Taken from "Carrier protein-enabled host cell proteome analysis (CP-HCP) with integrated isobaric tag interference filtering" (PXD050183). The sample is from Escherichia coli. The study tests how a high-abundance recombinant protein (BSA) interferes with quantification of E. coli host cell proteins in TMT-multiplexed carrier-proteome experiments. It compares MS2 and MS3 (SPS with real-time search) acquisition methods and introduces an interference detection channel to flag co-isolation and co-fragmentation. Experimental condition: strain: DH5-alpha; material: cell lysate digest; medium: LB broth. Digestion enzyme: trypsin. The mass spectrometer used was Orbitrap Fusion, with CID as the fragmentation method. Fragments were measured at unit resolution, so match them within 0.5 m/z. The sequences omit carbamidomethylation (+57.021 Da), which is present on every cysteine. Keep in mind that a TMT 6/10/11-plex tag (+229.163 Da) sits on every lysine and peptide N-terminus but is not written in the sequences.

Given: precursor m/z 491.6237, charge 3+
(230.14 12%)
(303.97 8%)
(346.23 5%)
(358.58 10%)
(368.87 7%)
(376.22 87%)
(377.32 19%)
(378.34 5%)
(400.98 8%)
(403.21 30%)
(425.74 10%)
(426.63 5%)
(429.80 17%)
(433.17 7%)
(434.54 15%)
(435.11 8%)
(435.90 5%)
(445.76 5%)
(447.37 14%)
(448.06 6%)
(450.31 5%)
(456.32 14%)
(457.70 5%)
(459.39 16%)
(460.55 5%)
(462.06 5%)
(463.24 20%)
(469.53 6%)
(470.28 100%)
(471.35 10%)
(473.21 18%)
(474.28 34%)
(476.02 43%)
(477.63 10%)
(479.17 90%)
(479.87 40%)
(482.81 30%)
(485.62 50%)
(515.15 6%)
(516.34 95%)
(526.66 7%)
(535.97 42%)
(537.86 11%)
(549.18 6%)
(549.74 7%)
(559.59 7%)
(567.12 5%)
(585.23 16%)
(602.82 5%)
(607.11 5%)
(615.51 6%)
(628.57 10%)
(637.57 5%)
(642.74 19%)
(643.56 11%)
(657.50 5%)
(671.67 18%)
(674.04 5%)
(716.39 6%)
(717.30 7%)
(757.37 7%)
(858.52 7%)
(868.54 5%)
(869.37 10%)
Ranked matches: {"DLGLETVIVER": "near certain"}
Mods: only the fixed ones
Monoisotopic mass: 1471.8449 Da
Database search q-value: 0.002
From protein: Dihydrolipoyl dehydrogenase (lpdA, P0A9P2)
Species: Escherichia coli
Precursor neutral mass: 1471.849 Da
Cleavage: one end was not made by the enzyme
Residues whose order the peaks leave open: D1-L4, E10-R11
Fragment ions:
403.21	y3 +VER
516.34	y4 +I
615.51	y5 +V
716.39	y6 +T
358.58	y6++
628.57	b4
757.37	b5 +E
858.52	b6 +T
429.80	b6++
479.17	b7++ +V
535.97	b8++ +I
585.23	b9++ +V
470.28	b7-H2O++
485.62	parent-H2O+++